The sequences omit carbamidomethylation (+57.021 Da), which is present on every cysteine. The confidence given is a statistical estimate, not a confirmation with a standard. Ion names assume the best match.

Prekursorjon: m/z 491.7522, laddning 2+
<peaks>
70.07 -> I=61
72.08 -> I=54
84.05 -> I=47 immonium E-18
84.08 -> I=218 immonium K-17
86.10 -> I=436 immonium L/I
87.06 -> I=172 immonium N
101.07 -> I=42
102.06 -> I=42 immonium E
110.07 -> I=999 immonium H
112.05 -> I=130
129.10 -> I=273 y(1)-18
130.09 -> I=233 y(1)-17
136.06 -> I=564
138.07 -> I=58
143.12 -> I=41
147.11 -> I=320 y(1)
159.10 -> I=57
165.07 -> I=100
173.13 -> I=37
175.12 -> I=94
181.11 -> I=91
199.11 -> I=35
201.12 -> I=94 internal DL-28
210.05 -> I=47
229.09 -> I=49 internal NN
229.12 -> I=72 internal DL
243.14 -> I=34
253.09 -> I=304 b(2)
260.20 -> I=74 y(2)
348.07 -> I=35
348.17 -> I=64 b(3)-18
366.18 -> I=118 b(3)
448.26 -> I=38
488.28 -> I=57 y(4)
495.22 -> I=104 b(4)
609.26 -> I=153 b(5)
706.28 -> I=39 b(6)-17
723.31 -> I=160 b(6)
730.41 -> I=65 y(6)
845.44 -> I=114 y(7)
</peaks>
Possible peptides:
* HDLENNLK, 99%
Mods: none
Molecular formula: C41H67N13O15
Matched intensity: 73%
Backbone bonds with an ion: 7 of 7
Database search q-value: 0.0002
Measured neutral mass: 981.490 Da
Order not fixed by the main ion series: none

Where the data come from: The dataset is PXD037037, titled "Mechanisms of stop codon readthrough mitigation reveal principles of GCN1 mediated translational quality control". Species listed for the study: Caenorhabditis elegans and Homo sapiens. Protease: trypsin. Spectra were recorded on Q Exactive HF using HCD fragmentation.